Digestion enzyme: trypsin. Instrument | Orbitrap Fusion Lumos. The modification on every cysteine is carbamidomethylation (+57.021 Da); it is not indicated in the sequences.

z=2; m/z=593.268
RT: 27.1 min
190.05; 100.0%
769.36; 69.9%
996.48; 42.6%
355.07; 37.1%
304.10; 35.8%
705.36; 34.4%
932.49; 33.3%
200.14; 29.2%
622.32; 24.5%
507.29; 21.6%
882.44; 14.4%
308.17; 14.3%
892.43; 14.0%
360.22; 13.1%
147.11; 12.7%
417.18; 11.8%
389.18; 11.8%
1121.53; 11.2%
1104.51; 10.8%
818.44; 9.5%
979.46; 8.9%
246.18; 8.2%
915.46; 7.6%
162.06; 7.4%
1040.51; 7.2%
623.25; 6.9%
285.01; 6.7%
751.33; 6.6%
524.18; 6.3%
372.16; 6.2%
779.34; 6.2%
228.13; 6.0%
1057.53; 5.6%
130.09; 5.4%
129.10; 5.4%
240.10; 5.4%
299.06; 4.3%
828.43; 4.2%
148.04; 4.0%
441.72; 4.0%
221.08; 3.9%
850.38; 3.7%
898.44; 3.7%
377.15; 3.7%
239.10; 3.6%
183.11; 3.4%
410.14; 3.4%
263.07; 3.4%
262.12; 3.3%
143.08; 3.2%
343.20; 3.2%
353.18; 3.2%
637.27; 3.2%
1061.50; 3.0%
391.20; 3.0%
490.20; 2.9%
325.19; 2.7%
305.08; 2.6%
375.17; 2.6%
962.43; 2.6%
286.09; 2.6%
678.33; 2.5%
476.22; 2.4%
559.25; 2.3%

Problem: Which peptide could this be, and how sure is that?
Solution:
* (+42.01)-M(+15.99)NIM(+15.99)DFNVK, 99%

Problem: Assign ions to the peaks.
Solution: 129.10 (y1-H2O) | 130.09 (y1-NH3) | 147.11 (y1) | 162.06 (a1) | 190.05 (b1) | 200.14 (int. NI-CO) | 228.13 (int. NI) | 240.10 (b2-CH4SO) | 246.18 (y2) | 262.12 (int. FN) | 263.07 (int. M(+15.99)D) | 286.09 (b2-H2O) | 304.10 (b2) | 343.20 (y3-NH3) | 353.18 (b3-CH4SO) | 360.22 (y3) | 375.17 (int. NIM(+15.99)) | 377.15 (int. DFN) | 389.18 (a3) | 410.14 (int. M(+15.99)DF) | 417.18 (b3) | 441.72 (y7++) | 476.22 (int. DFNV) | 490.20 (int. NIM(+15.99)D) | 507.29 (y4) | 524.18 (int. M(+15.99)DFN) | 622.32 (y5) | 705.36 (y6-CH4SO) | 769.36 (y6) | 818.44 (y7-CH4SO) | 882.44 (y7) | 932.49 (y8-CH4SO) | 979.46 (y8-NH3) | 996.48 (y8)

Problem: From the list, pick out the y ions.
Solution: y1, y2, y3, y4, y5, y6, y7 and y8.

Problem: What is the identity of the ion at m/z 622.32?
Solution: The peak at m/z 622.32 is assigned to y5, which represents the last 5 residues (DFNVK), charge 1+.

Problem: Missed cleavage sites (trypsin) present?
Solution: No.

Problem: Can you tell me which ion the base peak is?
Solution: At m/z 190.05: b1, corresponding to the first residue (M), charge 1+.